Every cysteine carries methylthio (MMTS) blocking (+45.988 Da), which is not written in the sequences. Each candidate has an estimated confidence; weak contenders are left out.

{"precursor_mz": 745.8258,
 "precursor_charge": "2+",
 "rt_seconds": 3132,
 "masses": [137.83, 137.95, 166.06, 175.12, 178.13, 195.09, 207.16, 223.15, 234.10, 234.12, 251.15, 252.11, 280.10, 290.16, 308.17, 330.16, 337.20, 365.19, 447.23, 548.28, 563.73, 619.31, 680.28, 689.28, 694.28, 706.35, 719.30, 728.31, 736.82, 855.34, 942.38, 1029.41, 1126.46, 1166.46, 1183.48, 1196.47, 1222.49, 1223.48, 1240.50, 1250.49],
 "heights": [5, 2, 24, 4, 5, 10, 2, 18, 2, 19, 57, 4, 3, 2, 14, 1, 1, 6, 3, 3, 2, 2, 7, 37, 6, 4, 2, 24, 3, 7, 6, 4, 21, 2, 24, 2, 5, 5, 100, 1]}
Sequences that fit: {"LHGGPSSCSATGTNR": 0.99}
Theoretical neutral mass: 1489.6402 Da; Mass error: -2.1 ppm; Share of listed intensity explained: 78%; Cleavages seen: 12 of 14; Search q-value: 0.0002; Source protein: Protease 1 (P15636); Protein positions: 414-428; Protein's organism: Achromobacter lyticus; Residues the ladder does not order: G12-N14
Ion assignments: 1240.50 (y13), 251.15 (b2), 689.28 (y14²⁺), 1183.48 (y12), 1126.46 (y11), 223.15 (a2), 308.17 (b3), 195.09 (int. HG), 680.28 (y14-H2O²⁺), 855.34 (y8), 942.38 (y9), 365.19 (b4), 1223.48 (y13-NH3), 1222.49 (y13-H2O), 252.11 (int. HGG), 706.35 (y7), 175.12 (y1), 1029.41 (y10), 447.23 (y4), 548.28 (y5), 736.82 (parent-H2O²⁺), 290.16 (b3-H2O), 619.31 (y6), 563.73 (y11²⁺), 1166.46 (y12-NH3), 337.20 (a4)

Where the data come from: The sample originates from Marchantia polymorpha. The proteins had been digested by trypsin. Recorded with HCD fragmentation (instrument: Orbitrap Exploris 480).